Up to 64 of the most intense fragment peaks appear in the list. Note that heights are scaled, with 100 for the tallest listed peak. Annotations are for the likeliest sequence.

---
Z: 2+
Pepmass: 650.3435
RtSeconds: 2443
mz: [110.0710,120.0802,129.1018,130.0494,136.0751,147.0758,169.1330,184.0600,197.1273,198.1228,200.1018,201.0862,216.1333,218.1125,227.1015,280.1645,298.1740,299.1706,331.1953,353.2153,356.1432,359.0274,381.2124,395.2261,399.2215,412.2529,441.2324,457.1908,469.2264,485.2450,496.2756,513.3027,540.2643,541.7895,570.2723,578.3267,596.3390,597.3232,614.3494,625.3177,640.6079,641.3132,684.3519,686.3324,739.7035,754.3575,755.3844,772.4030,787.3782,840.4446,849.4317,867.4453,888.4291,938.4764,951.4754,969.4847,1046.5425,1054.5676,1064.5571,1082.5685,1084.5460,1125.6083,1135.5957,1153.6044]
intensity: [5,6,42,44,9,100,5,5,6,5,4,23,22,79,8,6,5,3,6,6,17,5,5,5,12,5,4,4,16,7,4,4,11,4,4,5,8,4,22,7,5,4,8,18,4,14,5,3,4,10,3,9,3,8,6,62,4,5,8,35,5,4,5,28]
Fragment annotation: 147.0758 y1+; 218.1125 y2+; 331.1953 y3+; 686.3324 y6+; 787.3782 y7+; 888.4291 y8+; 1084.5460 y10+; 216.1333 b2+; 412.2529 b4+; 513.3027 b5+; 614.3494 b6+; 840.4446 b8+; 969.4847 b9+; 485.2450 b9++; 1082.5685 b10+; 541.7895 b10++; 1153.6044 b11+; 130.0494 y1-NH3+; 200.1018 y2-H2O+; 201.0862 y2-NH3+; 198.1228 b2-H2O+; 395.2261 b4-NH3+; 496.2756 b5-NH3+; 596.3390 b6-H2O+; 597.3232 b6-NH3+; 951.4754 b9-H2O+; 1064.5571 b10-H2O+; 1135.5957 b11-H2O+; 1054.5676 a10+; 1125.6083 a11+; 169.1330 internal PV-CO; 197.1273 internal PV; 227.1015 internal PE; 280.1645 internal PVT-H2O; 298.1740 internal PVT; 356.1432 internal PEE; 399.2215 internal PVTT; 457.1908 internal TPEE; 469.2264 internal PEEI; 540.2643 internal PEEIA; 625.3177 internal PVTTPE
Interpretation: SKPVTTPEEIAQ [98%]
Modified residues: none
Elemental formula: C56H94N14O21
Matched intensity: 79%
Bond coverage: 8 of 11
Protein match: 60 kDa heat shock protein, mitochondrial (HSPD1, P10809)
Taxon: Homo sapiens
Precursor neutral mass: 1298.672 Da

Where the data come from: Taxonomy: Homo sapiens. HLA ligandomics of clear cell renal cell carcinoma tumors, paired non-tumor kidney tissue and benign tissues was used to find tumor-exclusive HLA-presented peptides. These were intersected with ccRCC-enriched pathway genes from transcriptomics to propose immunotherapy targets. Recorded for this sample: material: tumor tissue; clinical group: clear cell renal cell carcinoma; extract: HLA class II peptides (Tü39 and L243 immunoprecipitation). Protease: none. Instrument used: LTQ Orbitrap. Fragmentation used: HCD.